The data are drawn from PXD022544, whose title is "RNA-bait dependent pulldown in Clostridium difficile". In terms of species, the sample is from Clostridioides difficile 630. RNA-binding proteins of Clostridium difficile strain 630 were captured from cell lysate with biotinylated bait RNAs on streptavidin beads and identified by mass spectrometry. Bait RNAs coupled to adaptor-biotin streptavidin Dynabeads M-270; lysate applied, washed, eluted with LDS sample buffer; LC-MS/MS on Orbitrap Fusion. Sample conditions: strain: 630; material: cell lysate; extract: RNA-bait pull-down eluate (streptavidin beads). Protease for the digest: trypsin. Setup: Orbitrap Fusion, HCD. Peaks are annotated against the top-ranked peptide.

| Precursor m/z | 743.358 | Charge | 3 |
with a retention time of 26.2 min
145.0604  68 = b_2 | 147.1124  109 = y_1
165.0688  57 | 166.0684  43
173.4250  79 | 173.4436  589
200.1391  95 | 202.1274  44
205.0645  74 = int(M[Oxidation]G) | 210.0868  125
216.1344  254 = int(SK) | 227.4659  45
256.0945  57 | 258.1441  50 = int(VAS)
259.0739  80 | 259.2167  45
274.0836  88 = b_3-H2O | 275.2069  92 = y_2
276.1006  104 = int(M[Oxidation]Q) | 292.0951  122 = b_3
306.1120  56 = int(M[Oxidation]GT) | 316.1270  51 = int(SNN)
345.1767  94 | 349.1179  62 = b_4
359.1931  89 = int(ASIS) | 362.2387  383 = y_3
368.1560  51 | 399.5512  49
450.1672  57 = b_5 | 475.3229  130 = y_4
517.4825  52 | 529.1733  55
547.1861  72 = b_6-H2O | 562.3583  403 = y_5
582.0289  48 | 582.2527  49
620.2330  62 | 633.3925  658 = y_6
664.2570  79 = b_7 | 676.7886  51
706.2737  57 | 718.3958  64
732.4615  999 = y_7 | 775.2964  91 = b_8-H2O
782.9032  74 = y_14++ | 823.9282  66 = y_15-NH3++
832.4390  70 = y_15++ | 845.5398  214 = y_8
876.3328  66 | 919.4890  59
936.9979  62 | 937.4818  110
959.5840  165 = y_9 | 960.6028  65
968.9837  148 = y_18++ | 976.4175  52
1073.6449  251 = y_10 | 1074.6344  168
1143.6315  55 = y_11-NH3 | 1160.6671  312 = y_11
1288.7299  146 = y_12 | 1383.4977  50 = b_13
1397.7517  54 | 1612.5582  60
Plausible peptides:
1. GSM[Oxidation]GTDVEM[Oxidation]QSNNIVASISKK [0.99]
Mods: oxidation on M3 and oxidation on M9
Elemental formula: C89H154N26O36S2
Calculated monoisotopic mass: 2227.0460 Da
Share of listed intensity explained: 69%
Backbone bonds with an ion: 18 of 20
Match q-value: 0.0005
From protein: Transcriptional regulator, SorC family (cggR, Q181U1)
Position in protein: 176-196
Neutral mass: 2227.052 Da
Stretches of unproven order: G1-S2, E8-M9